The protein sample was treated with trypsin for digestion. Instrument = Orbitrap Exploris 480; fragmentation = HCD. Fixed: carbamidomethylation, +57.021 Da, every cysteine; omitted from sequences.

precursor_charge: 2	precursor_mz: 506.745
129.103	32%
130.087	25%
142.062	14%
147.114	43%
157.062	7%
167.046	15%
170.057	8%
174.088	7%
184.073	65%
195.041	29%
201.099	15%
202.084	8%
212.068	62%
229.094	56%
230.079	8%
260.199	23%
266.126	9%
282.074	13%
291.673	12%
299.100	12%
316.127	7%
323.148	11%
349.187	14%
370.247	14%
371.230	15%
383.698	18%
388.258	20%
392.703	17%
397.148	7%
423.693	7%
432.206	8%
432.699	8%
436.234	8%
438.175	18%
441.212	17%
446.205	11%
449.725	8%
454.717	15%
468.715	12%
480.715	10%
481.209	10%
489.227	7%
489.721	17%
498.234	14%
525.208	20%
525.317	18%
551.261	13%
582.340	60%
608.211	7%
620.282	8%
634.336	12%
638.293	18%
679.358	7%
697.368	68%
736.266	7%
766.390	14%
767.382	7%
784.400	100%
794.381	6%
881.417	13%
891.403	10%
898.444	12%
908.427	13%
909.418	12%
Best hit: NNSN(deam)GHQLK
ID confidence: 0.99
Modifications: deamidation on N4
Matched intensity: 73%
Backbone bonds with an ion: 8 of 8
Neutral mass: 1011.475 Da
Residues whose order the peaks leave open: none
Marked peaks:
129.103  y1-H2O
130.087  y1-NH3
147.114  y1
174.088  int(NS-CO)
184.073  int(NS-H2O)
201.099  a2
202.084  int(NS)
212.068  b2-NH3
229.094  b2
260.199  y2
266.126  int(HQ)
291.673  y5^2+
299.100  b3-NH3
316.127  b3
323.148  int(GHQ)
349.187  y6^2+
370.247  y3-H2O
371.230  y3-NH3
383.698  y7-H2O^2+
388.258  y3
392.703  y7^2+
397.148  int(SN(deam)GH)
436.234  int(GHQL)
438.175  int(N(deam)GHQ)
441.212  y8-NH3^2+
449.725  y8^2+
498.234  parent-NH3^2+
525.317  y4
582.340  y5
608.211  b6-NH3
697.368  y6
736.266  b7-NH3
766.390  y7-H2O
784.400  y7
881.417  y8-NH3
898.444  y8